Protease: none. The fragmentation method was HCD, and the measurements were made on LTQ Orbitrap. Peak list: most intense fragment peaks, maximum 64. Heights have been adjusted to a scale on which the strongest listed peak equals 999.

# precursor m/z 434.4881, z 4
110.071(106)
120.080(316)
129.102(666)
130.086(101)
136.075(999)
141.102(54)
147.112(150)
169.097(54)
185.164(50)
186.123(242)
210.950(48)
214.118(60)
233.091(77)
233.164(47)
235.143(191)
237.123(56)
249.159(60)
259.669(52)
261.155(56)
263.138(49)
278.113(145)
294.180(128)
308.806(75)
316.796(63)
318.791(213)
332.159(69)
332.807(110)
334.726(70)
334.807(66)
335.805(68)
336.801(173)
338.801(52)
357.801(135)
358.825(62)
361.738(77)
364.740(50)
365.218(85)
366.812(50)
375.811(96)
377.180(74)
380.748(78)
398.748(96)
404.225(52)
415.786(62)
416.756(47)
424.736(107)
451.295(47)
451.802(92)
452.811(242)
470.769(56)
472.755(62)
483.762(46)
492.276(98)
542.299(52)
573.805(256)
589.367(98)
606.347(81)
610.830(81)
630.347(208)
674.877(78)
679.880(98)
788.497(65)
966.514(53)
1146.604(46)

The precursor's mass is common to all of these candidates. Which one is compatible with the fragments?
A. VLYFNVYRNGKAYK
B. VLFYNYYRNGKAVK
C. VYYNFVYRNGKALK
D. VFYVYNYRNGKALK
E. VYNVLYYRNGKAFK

The answer is E. Totals of matched b and y ions: 1 for A, 1 for B, 2 for C, 1 for D and 10 for E.

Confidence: confident
Fragment matches: 120.080 = imm. F; 129.102 = y1-H2O; 130.086 = y1-NH3; 136.075 = imm. Y; 147.112 = y1; 235.143 = a2; 263.138 = b2; 294.180 = y2; 365.218 = y3; 377.180 = b3; 404.225 = int(GKAF); 483.762 = y8-NH3^2; 492.276 = y8^2; 573.805 = y9^2; 630.347 = y10^2; 679.880 = y11^2; 966.514 = y8-NH3; 1146.604 = y9